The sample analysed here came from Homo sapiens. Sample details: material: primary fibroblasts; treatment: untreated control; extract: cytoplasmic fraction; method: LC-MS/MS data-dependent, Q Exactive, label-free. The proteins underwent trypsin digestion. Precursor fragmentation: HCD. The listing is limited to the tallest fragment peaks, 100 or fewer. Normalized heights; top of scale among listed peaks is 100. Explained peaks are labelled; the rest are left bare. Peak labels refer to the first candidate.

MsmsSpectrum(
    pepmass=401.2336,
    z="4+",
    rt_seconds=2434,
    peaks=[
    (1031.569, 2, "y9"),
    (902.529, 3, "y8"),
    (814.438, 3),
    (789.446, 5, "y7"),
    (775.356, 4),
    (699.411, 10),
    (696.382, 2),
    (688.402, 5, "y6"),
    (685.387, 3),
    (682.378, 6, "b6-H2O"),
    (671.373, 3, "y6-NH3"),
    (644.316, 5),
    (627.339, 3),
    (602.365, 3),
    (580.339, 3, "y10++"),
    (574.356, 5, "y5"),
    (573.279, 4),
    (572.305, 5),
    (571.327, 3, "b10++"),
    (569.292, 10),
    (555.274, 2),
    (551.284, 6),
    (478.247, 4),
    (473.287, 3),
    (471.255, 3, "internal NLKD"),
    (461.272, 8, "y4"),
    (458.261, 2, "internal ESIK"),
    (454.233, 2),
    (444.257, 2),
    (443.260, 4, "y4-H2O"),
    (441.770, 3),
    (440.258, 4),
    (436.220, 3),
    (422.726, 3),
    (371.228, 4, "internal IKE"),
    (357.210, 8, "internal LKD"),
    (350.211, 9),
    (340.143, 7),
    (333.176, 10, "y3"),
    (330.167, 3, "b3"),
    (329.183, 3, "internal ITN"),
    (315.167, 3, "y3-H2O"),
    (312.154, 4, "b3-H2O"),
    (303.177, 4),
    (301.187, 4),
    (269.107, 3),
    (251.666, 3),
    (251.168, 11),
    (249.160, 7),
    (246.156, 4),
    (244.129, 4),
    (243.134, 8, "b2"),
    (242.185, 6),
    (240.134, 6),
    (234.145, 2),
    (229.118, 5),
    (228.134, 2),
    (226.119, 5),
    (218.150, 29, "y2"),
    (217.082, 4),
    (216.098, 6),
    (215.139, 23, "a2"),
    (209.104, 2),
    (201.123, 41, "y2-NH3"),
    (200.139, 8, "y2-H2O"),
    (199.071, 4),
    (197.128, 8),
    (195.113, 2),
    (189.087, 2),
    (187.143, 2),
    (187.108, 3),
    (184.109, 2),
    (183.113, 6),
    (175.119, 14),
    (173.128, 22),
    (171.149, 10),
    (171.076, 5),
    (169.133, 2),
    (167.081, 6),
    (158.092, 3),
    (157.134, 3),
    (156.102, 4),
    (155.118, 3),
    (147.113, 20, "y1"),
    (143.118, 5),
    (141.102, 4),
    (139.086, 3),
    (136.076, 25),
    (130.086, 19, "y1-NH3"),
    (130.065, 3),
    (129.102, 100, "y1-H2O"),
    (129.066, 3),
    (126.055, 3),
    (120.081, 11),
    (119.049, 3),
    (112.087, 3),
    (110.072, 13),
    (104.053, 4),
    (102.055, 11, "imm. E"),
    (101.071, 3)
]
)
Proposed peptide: LESIKEITNLKDAK (near certain)
Modified residues: none | Chemical formula: C70H124N18O24 | Monoisotopic mass: 1600.9036 Da | Mass error: +1.1 ppm | Backbone bonds with an ion: 12 of 13 | Protein: Early endosome antigen 1 (EEA1, Q15075) | Measured neutral mass: 1600.905 Da | Order not fixed by the main ion series: L1-E2